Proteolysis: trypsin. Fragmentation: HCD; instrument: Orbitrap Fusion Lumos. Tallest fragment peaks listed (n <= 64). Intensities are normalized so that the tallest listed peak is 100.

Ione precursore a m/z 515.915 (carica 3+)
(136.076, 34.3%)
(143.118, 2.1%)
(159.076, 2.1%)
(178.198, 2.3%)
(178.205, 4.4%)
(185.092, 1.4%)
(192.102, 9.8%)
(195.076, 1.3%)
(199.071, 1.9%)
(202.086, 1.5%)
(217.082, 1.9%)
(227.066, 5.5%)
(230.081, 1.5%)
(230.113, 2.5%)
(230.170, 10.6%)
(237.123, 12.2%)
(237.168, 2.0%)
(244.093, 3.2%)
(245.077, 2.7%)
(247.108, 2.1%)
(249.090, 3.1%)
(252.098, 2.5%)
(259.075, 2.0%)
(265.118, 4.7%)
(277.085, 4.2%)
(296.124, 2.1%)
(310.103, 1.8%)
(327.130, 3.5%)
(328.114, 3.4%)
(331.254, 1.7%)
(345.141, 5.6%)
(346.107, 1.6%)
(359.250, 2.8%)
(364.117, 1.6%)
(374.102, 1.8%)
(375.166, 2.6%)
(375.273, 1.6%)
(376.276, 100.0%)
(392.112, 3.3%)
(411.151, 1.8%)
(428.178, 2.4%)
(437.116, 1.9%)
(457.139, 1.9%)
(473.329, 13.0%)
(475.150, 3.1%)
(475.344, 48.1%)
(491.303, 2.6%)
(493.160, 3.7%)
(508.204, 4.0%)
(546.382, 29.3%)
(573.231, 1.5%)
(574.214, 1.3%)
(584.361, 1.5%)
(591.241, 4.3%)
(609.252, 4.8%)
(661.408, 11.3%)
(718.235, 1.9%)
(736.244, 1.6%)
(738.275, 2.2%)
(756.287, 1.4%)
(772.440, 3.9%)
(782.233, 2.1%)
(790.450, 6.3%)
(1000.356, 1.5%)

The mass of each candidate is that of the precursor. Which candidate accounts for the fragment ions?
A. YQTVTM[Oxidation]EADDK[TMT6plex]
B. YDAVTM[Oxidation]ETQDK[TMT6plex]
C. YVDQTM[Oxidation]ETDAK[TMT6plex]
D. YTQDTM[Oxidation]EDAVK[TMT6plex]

(D)

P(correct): 0.99
Peak labels: Y immonium at 136.076, int DT-H2O at 199.071, int DT at 217.082, int ED-H2O at 227.066, int TQ at 230.113, cleaved tag at 230.170, a2 at 237.123, int QD at 244.093, int ED at 245.077, b2-H2O at 247.108, int TM[Oxidation] at 249.090, int M[Oxidation]E-H2O at 259.075, b2 at 265.118, int M[Oxidation]E at 277.085, int TQD-H2O at 327.130, int TQD at 345.141, int DTM[Oxidation]-H2O at 346.107, y1-NH3 at 359.250, int DTM[Oxidation] at 364.117, int M[Oxidation]ED-H2O at 374.102, b3-H2O at 375.166, y1 at 376.276, int M[Oxidation]ED at 392.112, y2 at 475.344, int DTM[Oxidation]E at 493.160, b4 at 508.204, y3 at 546.382, b5-H2O at 591.241, b5 at 609.252, y4 at 661.408, b6-H2O at 738.275, b6 at 756.287, y5-H2O at 772.440, y5 at 790.450, b8 at 1000.356